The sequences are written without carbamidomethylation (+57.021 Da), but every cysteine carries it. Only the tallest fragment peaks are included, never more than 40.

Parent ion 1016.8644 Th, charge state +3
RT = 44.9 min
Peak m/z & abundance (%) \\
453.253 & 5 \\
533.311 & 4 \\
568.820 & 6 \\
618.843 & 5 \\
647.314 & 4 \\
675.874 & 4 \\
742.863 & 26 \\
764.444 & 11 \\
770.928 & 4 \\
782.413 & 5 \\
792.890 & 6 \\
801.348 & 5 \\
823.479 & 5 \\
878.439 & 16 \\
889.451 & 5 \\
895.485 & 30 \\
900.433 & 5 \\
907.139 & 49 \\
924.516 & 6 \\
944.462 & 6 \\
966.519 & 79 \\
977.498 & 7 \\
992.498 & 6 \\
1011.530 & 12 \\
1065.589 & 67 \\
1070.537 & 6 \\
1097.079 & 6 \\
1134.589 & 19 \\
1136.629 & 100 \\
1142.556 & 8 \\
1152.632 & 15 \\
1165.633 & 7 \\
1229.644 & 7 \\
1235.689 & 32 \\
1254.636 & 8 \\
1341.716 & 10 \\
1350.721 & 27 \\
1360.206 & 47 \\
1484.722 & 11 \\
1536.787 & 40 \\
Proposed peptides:
1) SLEPQNLKELTSTAGEDVAVAMNTFVKR [high]
Mods: none
Elemental formula: C131H218N36O45S
Calculated mass: 3047.5598 Da
Precursor mass error: +3.8 ppm
Bond coverage: 11 of 27
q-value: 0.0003
Precursor neutral mass: 3047.571 Da
Fragment ions: 568.820 (y(10)^2), 675.874 (y(12)^2), 764.444 (y(6)), 782.413 (b(7)), 889.451 (y(17)-H2O^2), 895.485 (y(7)), 907.139 (y(25)^3), 966.519 (y(8)), 992.498 (b(19)^2), 1065.589 (y(9)), 1136.629 (y(10)), 1152.632 (b(10)), 1235.689 (y(11)), 1350.721 (y(12)), 1360.206 (y(25)^2), 1536.787 (y(14))

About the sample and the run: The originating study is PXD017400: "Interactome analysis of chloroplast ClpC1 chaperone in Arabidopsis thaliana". The sample originates from Arabidopsis thaliana. Recorded for this sample: material: rosette leaf, StrepTactin affinity eluate. The peptides result from digestion with trypsin. The spectra were recorded on Q Exactive.